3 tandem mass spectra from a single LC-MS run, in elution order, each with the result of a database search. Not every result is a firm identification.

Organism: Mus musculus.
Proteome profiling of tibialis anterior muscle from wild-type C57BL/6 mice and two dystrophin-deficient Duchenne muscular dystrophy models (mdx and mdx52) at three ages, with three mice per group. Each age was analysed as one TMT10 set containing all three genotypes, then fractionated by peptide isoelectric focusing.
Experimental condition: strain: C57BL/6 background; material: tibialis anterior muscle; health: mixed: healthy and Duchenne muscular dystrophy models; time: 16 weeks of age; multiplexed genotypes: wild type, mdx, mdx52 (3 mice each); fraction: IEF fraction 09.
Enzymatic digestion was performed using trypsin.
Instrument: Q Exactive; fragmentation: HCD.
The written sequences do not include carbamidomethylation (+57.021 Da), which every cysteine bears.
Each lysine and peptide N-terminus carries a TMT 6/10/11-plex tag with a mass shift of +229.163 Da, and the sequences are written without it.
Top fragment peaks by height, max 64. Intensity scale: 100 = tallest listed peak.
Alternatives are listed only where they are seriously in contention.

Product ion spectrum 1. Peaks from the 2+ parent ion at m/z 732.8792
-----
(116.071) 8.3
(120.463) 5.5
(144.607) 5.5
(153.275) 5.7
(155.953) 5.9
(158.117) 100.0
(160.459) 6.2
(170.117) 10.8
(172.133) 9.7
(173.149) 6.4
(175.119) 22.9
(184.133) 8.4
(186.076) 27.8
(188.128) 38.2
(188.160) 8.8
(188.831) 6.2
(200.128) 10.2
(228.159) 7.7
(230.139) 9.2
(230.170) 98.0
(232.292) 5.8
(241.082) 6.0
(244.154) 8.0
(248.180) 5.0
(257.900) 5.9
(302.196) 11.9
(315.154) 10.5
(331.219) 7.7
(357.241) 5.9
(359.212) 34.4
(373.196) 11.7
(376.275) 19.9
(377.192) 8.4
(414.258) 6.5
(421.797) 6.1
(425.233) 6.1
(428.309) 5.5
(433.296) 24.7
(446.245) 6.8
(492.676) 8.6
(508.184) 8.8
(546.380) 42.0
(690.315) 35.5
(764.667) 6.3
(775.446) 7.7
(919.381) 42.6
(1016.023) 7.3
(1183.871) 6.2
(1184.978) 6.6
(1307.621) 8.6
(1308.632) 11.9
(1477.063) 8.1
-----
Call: ESEDNDLGK [favoured, 75%]
Identified fragments: tag ion at 230.170, a1 at 331.219, b1 at 359.212, y1 at 376.275, y2 at 433.296, b2 at 446.245, y3 at 546.380, b4 at 690.315, y5 at 775.446, b6 at 919.381

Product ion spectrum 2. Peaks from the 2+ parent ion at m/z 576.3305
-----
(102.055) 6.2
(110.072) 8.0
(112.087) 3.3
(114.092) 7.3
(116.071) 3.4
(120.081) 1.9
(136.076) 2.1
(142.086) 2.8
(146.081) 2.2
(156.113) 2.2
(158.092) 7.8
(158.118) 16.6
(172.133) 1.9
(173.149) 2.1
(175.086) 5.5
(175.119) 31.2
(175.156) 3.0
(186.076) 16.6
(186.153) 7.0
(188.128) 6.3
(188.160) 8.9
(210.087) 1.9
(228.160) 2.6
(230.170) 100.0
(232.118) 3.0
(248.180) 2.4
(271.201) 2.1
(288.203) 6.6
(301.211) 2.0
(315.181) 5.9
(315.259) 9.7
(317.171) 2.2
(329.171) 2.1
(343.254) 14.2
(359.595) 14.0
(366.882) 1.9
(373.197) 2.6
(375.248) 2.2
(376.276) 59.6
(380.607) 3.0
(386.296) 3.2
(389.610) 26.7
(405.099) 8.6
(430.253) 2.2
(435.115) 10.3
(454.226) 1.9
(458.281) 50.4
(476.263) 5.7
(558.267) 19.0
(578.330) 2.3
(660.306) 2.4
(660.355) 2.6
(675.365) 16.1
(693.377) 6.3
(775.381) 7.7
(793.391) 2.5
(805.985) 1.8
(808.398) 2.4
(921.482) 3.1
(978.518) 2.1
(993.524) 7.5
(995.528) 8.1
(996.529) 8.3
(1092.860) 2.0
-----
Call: no peptide assigned

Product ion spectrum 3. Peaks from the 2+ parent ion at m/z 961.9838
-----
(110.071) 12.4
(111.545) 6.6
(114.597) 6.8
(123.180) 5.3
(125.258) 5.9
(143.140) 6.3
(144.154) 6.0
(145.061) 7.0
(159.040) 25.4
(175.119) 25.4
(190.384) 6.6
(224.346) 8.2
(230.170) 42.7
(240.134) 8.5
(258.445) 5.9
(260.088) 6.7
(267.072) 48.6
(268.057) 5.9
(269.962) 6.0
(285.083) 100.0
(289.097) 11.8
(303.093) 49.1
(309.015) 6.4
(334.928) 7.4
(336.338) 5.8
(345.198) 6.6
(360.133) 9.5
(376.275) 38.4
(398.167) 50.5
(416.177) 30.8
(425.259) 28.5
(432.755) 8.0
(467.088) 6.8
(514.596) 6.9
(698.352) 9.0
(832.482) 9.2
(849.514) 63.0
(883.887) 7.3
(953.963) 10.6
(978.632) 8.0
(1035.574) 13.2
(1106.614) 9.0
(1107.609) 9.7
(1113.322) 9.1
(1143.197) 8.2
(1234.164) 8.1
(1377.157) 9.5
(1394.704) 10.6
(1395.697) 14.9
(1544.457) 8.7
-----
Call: unassigned